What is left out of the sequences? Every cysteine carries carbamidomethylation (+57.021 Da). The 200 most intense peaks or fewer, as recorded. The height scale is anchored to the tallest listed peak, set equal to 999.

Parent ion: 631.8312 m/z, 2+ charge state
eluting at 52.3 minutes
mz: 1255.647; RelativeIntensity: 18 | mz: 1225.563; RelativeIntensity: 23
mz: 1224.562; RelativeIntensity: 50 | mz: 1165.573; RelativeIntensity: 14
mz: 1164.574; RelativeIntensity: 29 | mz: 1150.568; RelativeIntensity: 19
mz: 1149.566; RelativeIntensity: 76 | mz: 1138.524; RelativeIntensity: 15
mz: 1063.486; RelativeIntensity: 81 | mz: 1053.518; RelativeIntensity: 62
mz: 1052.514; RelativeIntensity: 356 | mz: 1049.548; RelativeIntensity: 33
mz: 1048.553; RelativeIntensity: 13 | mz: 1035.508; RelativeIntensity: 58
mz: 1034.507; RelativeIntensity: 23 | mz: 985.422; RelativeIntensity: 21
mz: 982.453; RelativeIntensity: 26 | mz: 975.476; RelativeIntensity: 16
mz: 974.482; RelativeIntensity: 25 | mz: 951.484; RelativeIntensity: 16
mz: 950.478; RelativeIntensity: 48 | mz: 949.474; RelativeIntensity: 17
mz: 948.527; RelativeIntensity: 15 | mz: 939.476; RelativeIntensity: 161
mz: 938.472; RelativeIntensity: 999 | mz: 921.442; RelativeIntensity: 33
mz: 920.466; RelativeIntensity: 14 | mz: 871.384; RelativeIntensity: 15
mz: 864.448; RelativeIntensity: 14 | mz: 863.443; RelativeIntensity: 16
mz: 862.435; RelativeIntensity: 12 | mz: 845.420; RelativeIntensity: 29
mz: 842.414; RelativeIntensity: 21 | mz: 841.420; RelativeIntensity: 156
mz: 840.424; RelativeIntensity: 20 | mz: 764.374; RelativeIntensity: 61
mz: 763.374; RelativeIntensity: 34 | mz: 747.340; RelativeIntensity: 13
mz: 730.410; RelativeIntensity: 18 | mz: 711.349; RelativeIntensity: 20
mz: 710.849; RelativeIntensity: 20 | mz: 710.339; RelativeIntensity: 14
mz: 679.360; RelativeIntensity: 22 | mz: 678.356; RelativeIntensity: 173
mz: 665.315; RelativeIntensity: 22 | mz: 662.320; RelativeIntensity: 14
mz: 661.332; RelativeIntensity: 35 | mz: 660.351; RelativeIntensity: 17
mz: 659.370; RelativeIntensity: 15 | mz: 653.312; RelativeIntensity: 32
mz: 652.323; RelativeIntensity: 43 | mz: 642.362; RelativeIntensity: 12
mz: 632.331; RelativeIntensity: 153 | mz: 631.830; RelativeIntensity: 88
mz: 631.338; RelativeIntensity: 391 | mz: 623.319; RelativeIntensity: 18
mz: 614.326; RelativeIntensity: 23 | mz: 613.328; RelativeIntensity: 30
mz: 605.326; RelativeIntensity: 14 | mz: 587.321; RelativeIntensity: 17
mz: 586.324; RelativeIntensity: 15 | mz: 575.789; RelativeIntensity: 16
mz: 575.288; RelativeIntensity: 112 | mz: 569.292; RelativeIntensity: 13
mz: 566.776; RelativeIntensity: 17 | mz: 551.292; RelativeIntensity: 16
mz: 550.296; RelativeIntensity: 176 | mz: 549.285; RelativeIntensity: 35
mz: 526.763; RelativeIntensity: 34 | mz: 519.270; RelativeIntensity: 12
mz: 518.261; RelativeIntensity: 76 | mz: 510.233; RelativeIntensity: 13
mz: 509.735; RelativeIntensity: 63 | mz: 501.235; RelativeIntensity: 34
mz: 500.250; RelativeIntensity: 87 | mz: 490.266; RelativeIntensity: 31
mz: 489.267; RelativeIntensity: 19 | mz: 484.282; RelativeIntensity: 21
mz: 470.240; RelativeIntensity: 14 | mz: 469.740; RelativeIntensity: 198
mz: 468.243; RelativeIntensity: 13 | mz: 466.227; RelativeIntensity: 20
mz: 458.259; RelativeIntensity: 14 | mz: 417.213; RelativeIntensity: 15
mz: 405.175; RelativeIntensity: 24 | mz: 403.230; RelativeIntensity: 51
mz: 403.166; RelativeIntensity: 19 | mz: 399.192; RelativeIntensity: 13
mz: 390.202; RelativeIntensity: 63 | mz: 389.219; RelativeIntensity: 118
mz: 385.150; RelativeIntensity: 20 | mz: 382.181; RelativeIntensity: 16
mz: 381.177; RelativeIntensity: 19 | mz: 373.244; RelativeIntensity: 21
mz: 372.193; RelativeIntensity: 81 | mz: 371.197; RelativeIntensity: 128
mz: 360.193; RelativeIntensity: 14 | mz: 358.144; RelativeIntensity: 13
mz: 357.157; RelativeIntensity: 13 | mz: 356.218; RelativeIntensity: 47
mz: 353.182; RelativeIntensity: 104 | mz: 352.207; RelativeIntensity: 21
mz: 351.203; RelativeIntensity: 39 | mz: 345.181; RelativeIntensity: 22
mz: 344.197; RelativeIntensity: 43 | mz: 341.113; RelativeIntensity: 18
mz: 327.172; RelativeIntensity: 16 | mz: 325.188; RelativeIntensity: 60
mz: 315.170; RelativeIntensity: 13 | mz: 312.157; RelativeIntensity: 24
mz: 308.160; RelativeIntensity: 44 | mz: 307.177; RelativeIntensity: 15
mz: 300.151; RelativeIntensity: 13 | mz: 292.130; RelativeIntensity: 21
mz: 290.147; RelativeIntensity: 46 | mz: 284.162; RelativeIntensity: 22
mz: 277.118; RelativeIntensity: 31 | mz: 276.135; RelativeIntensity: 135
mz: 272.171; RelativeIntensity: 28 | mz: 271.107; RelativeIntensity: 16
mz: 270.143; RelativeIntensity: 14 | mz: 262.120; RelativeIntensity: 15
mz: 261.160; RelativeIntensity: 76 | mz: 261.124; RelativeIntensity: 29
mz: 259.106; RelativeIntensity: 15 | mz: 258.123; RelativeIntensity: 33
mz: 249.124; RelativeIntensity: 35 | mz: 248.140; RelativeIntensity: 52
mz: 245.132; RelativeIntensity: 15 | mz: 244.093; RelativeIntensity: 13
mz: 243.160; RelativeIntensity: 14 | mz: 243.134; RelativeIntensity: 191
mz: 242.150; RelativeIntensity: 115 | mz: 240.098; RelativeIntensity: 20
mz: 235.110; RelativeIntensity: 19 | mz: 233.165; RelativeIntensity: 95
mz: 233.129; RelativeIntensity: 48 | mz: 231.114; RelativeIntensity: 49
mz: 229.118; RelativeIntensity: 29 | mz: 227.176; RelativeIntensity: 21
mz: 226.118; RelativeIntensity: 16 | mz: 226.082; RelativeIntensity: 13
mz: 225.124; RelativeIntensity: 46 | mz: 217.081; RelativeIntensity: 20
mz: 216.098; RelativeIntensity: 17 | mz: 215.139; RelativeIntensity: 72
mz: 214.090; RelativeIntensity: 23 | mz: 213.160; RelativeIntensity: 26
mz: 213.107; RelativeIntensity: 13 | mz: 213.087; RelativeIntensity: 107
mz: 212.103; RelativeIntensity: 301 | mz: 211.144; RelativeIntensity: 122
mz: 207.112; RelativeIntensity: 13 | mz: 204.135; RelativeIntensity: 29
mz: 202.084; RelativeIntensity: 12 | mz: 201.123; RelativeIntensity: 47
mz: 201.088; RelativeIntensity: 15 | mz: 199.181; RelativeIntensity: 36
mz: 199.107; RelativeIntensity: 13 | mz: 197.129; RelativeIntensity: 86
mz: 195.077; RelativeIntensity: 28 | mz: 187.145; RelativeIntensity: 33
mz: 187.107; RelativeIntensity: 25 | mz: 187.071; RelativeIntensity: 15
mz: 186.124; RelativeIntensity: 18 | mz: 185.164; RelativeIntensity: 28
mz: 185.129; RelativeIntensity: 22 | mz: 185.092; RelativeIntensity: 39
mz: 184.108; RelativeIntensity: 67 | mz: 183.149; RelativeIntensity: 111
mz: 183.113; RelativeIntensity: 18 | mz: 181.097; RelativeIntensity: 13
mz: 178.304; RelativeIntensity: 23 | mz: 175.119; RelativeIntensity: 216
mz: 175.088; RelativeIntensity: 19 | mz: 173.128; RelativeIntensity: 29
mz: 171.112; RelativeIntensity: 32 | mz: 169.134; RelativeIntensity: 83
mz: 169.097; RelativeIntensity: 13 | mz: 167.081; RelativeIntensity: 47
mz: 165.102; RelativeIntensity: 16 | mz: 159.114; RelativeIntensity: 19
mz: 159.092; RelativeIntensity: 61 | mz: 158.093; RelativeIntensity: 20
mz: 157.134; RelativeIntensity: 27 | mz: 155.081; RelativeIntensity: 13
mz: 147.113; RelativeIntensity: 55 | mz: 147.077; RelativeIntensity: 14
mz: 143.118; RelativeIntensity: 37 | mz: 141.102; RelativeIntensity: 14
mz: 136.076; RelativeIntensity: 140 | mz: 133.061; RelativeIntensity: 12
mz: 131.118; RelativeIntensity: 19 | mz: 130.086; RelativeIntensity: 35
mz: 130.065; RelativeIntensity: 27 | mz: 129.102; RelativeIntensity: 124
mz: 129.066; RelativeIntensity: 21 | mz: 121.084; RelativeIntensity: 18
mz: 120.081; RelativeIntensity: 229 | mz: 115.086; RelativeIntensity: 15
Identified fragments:
- y1+ +R, 175.12
- y2+ +D, 290.15
- y3+ +L, 403.23
- y4+ +F, 550.30
- y5+ +Q, 678.36
- y6+ +Y, 841.42
- y7+ +P, 938.47
- y7++, 469.74
- y8+ +N, 1052.51
- y8++, 526.76
- y9+ +P, 1149.57
- y9++, 575.29
- b2+ +LP, 211.14
- b3+ +N, 325.19
- y1-NH3+, 158.09
- y5-H2O+, 660.35
- y5-NH3+, 661.33
- y7-H2O+, 920.47
- y7-NH3+, 921.44
- y8-H2O+, 1034.51
- y9-NH3++, 566.78
- b3-H2O+, 307.18
- b3-NH3+, 308.16
- a2+, 183.15
- prec-NH3++, 623.32
- prec++, 631.83
- int PN-CO, 184.11
- int LD-CO, 201.12
- int PN, 212.10
- int LD, 229.12
- int PY-CO, 233.13
- int FL-CO, 233.17
- int QF-CO, 248.14
- int PY, 261.12
- int FL, 261.16
- int QF, 276.14
- int YQ, 292.13
- int QFL, 389.22
- int PNPYQF, 747.34
- imm. F, 120.08
- imm. Y, 136.08
- imm. F 13C, 121.08
- int PN 13C, 213.11
- y7++ 13C, 470.24
- y9++ 13C, 575.79
- y5+ 13C, 679.36
- y7+ 13C, 939.48
- y8+ 13C, 1053.52
- y9+ 13C, 1150.57
Putative peptide: LPNPYQFLDR [99%]
PTMs: none
Theoretical neutral mass: 1261.6455 Da
Matched intensity: 49%
Cleavages seen: 9 of 9

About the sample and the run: The sample was digested using trypsin. Instrument of acquisition: Orbitrap Fusion Lumos.